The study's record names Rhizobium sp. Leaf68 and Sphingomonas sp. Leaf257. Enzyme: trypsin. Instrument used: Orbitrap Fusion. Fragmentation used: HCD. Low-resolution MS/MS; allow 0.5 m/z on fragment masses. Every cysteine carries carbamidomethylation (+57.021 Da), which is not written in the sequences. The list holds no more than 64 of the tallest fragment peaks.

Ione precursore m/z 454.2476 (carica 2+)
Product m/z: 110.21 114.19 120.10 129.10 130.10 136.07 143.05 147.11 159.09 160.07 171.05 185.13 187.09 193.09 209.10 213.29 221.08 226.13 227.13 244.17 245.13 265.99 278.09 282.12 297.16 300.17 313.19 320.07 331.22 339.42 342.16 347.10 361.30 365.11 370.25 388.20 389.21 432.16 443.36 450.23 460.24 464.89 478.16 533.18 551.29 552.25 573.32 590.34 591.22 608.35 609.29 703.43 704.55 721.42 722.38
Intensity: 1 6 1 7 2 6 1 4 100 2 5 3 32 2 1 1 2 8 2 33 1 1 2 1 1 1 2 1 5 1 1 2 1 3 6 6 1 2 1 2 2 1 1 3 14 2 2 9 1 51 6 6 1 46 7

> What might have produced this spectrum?
1) SVIGYGSPK (0.99)

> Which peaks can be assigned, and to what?
- y1, 147.11
- y2, 244.17
- y3, 331.22
- y4, 388.20
- y5, 551.29
- y6, 608.35
- y7, 721.42
- b2, 187.09
- y1-H2O, 129.10
- y2-H2O, 226.13
- y3-H2O, 313.19
- y4-H2O, 370.25
- y6-H2O, 590.34
- y7-H2O, 703.43
- a2, 159.09
- immonium Y, 136.07
- y4 isotope, 389.21
- y5 isotope, 552.25
- y6-H2O isotope, 591.22
- y6 isotope, 609.29
- y7-H2O isotope, 704.55
- y7 isotope, 722.38

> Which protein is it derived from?
Transketolase (tkt, A0ABU5LTT5, Sphingomonas sanguinis), residues 275 to 283; it is shared, with other genes numbering 3.

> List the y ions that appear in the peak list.
y1, y2, y3, y4, y5, y6 and y7.

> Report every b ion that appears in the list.
b2.

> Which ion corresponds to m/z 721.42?
m/z 721.42 corresponds to y7, i.e. the last 7 residues (IGYGSPK), charge 1+.